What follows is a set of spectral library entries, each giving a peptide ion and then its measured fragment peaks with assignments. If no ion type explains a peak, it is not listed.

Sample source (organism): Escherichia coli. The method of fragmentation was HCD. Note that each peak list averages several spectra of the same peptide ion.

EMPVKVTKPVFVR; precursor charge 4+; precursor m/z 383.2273
120.082(35) <F immonium>
169.135(87) <internal PV-CO>
173.130(5) <internal VT-CO>
175.120(27) <y1>
197.130(30) <internal PV>
201.125(4) <internal VT>
212.141(5) <internal TK-H2O>
230.152(19) <internal TK>
233.097(13) <a2>
243.081(8) <b2-H2O>
274.189(21) <y2>
284.649(15) <b5-NH3²⁺>
309.194(48) <y5²⁺>
318.209(21) <y11⁴⁺>
318.459(14) <y11⁴⁺ iso1>
358.569(5) <y9³⁺>
373.242(7) <y6²⁺>
391.591(5) <y10³⁺>
421.259(58) <y3>
423.767(4) <y7²⁺>
423.942(39) <y11³⁺>
457.317(9) <internal KVTK>
473.301(16) <y8²⁺>
520.329(25) <y4>
528.839(5) <y9-NH3²⁺>
537.349(39) <y9²⁺>
586.883(12) <y10²⁺>
617.381(100) <y5>
745.476(8) <y6>
846.525(21) <y7>
945.594(9) <y8>
Confidence: confident, 99%

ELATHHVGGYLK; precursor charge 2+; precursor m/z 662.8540
110.072(53) <H immonium>
129.103(70) <y1-H2O>
130.087(44) <y1-NH3>
136.076(22) <Y immonium>
147.113(79) <y1>
173.093(8) <internal AT>
215.140(55) <a2>
225.124(8) <b2-H2O>
239.115(9) <internal TH>
243.135(26) <b2>
260.198(29) <y2>
278.115(8) <internal GGY>
296.162(11) <b3-H2O>
314.172(100) <b3>
387.220(8) <y7²⁺>
442.724(8) <b9-H2O²⁺>
451.729(7) <b9²⁺>
455.749(23) <y8²⁺>
480.285(7) <y4>
506.274(28) <y9²⁺>
533.263(15) <b10²⁺>
534.269(17) <b5-H2O>
537.305(36) <y5>
541.792(29) <y10²⁺>
552.280(10) <b5>
598.333(13) <y11²⁺>
636.373(30) <y6>
653.852(72) <p-H2O²⁺>
671.328(12) <b6-H2O>
689.339(15) <b6>
770.398(10) <b7-H2O>
773.433(58) <y7>
788.409(12) <b7>
902.448(8) <b9>
910.489(27) <y8>
1011.534(19) <y9>
1037.519(8) <a10>
1047.506(16) <b10-H2O>
1065.514(23) <b10>
1082.574(20) <y10>
1178.599(11) <b11>
Confidence: confident, 99%

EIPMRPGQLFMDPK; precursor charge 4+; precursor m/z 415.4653
120.081(89) <F immonium>
129.102(24) <y1-H2O>
130.087(11) <y1-NH3>
147.113(21) <y1>
215.139(46) <a2>
225.123(5) <b2-H2O>
226.155(18) <y2-H2O>
243.134(5) <b2>
244.166(100) <y2>
247.075(3) <internal MD>
283.140(6) <internal PGQ>
359.191(3) <y3>
382.201(3) <b7-H2O²⁺>
394.140(3) <internal FMD>
439.242(3) <internal RPGQ>
490.233(9) <y4>
539.276(5) <internal PMRPG>
637.304(4) <y5>
667.335(31) <internal PMRPGQ>
891.449(6) <b8-H2O>
909.461(3) <b8>
Confidence: confident, 99%